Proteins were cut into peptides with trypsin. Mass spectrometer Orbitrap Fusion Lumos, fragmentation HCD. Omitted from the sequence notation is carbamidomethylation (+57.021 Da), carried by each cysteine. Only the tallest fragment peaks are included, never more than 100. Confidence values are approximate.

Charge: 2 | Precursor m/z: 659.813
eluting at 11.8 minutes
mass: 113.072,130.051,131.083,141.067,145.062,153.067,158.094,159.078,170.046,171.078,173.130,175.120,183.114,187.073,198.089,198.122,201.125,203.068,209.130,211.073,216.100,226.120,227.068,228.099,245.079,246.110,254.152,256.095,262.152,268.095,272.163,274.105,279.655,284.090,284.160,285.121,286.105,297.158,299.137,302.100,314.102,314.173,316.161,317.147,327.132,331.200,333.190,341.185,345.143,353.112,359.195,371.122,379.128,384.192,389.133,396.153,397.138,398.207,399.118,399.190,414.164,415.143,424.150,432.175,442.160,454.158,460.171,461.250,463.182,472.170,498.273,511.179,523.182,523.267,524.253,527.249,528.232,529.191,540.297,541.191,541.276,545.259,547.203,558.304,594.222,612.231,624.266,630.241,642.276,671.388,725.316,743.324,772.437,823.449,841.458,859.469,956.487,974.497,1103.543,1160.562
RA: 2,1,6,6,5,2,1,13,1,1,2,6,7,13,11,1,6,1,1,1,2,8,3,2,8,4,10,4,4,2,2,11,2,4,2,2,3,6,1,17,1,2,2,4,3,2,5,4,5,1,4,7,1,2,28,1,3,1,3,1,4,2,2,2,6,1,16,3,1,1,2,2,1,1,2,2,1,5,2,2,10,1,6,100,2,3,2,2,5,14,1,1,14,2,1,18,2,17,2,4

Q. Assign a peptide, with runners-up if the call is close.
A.
#1 ASGEDSTIPQASR - 99%

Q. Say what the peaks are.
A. a2 131.083 | b2-H2O 141.067 | int(SG) 145.062 | y1-NH3 158.094 | b2 159.078 | y1 175.120 | int(GE) 187.073 | b3-H2O 198.089 | int(DS) 203.068 | b3 216.100 | int(PQ) 226.120 | int(ED-H2O) 227.068 | int(ED) 245.079 | int(SGE-H2O) 256.095 | y2 262.152 | int(SGE) 274.105 | int(GED-H2O) 284.090 | int(PQA) 297.158 | int(GED) 302.100 | y3-NH3 316.161 | a4 317.147 | b4-H2O 327.132 | y3 333.190 | b4 345.143 | int(PQAS) 384.192 | int(SGED) 389.133 | a5 432.175 | b5-H2O 442.160 | b5 460.171 | y4 461.250 | b6-H2O 529.191 | y5-H2O 540.297 | y5-NH3 541.276 | b6 547.203 | y5 558.304 | b7-H2O 630.241 | y6 671.388 | b8-H2O 743.324 | y7 772.437 | y8-H2O 841.458 | y8 859.469 | y9-H2O 956.487 | y9 974.497 | y10 1103.543 | y11 1160.562

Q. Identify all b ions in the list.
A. b2, b3, b4, b5 and b6.

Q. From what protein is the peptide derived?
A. B-cell lymphoma 6 protein (BCL6, P41182), residues 433 to 445.

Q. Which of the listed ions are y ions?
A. y1, y2, y3, y4, y5, y6, y7, y8, y9, y10 and y11.